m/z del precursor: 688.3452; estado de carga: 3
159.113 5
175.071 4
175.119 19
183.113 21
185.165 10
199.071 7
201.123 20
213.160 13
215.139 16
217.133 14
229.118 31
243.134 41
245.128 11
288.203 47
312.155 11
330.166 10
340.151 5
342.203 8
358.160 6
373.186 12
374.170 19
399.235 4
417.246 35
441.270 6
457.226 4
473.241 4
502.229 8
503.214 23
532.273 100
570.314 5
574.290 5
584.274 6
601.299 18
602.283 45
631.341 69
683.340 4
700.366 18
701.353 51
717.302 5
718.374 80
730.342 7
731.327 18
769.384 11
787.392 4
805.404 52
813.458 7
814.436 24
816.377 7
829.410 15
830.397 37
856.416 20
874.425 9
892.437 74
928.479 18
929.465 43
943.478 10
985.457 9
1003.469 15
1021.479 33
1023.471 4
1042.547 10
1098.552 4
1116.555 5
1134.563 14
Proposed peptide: LDPFQ(deam)EVVLESSSVDELR
Match confidence: 0.65
Close rivals: LDPFQEVVLESSSVDELR picked at isotope +1 - 0.35
Measured neutral mass: 2062.014 Da
Labelled peaks (best match):
* 175.119 = y1+
* 288.203 = y2+
* 417.246 = y3+
* 532.273 = y4+
* 631.341 = y5+
* 718.374 = y6+
* 805.404 = y7+
* 892.437 = y8+
* 1021.479 = y9+
* 1134.563 = y10+
* 229.118 = b2+
* 473.241 = b4+
* 602.283 = b5+
* 731.327 = b6+
* 830.397 = b7+
* 929.465 = b8+
* 1042.547 = b9+
* 399.235 = y3-H2O+
* 700.366 = y6-H2O+
* 701.353 = y6-NH3+
* 787.392 = y7-H2O+
* 874.425 = y8-H2O+
* 1003.469 = y9-H2O+
* 1116.555 = y10-H2O+
* 584.274 = b5-H2O+
* 201.123 = a2+
* 574.290 = a5+
* 175.071 = internal SS
* 185.165 = internal VL-CO
* 213.160 = internal VL
* 215.139 = internal LE-CO
* 217.133 = internal PF-CO
* 243.134 = internal LE
* 245.128 = internal PF
* 312.155 = internal LES-H2O
* 330.166 = internal LES
* 340.151 = internal Q(deam)EV-H2O
* 342.203 = internal VLE
* 358.160 = internal Q(deam)EV
* 374.170 = internal PFQ(deam)
* 441.270 = internal EVVL
* 457.226 = internal Q(deam)EVV
* 503.214 = internal PFQ(deam)E

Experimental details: The biological source of the sample is Homo sapiens. Protease: trypsin. Fragment ions were generated by HCD.